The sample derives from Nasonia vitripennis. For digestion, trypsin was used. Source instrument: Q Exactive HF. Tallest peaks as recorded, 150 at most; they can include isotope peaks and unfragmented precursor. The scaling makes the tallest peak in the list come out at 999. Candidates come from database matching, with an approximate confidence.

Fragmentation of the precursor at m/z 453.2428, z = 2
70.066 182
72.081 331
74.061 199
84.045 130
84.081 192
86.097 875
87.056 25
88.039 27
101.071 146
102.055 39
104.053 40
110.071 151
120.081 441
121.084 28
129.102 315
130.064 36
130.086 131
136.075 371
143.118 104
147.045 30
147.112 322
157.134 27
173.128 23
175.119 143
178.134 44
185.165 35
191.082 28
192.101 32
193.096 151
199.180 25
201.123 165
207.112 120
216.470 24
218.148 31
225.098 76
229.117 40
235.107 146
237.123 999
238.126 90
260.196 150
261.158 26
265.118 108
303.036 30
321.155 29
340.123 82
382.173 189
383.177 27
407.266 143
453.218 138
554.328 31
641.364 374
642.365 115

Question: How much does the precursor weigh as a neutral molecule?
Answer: 904.471 Da, from (m/z − 1.00728) × 2.

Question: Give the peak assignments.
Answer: 147.112 (y1+ +K), 260.196 (y2+ +L), 407.266 (y3+ +F), 554.328 (y4+ +F), 641.364 (y5+ +S), 265.118 (b2+ +TY), 129.102 (y1-H2O+), 130.086 (y1-NH3+), 74.061 (a1+), 237.123 (a2+), 207.112 (internal SF-CO), 235.107 (internal SF), 261.158 (internal FL), 382.173 (internal SFF), 84.081 (immonium K-NH3), 86.097 (immonium L/I), 120.081 (immonium F), 136.075 (immonium Y), 121.084 (immonium F 13C), 238.126 (a2+ 13C), 383.177 (internal SFF 13C), 642.365 (y5+ 13C)

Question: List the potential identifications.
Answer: TYSFFLK
Match confidence: 99%
Alternative assignments: none close

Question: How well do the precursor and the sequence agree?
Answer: Calculation gives m/z 453.2420, hence an error of +1.8 ppm.